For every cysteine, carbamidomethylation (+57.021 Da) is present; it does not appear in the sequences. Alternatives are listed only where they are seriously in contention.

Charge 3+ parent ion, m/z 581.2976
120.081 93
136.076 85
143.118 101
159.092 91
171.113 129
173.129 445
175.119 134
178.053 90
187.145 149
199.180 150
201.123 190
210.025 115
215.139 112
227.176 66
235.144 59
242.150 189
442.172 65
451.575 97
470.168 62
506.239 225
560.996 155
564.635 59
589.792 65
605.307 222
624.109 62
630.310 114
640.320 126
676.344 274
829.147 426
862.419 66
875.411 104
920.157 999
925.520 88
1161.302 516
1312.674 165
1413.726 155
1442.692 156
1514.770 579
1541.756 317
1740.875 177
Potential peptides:
- TVVYTAEIDDRFGAGK 90%
PTMs: none | Precursor error: +1.6 ppm | Backbone bonds with an ion: 4 of 15 | Protein match: Thymidine kinase (tdk, P0A3L9) | Observed mass: 1740.871 Da
Fragment ions: 589.79 (y11^2+) | 640.32 (y12^2+) | 1442.69 (y13) | 1541.76 (y14) | 201.12 (b2) | 173.13 (a2) | 120.08 (imm(F)) | 136.08 (imm(Y))

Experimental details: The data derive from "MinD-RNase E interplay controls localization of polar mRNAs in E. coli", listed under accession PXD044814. Sample species: Escherichia coli. Sample conditions: strain: chi1488 (minicell-producing); material: minicells (cell poles); extract: anti-GFP pull-down of MS2-GFP-bound RNA, on-bead tryptic digest. Peptides were produced with trypsin as the protease. Data acquired on Q Exactive Plus. Fragments with a clear isotope pattern were recalculated as singly charged ions.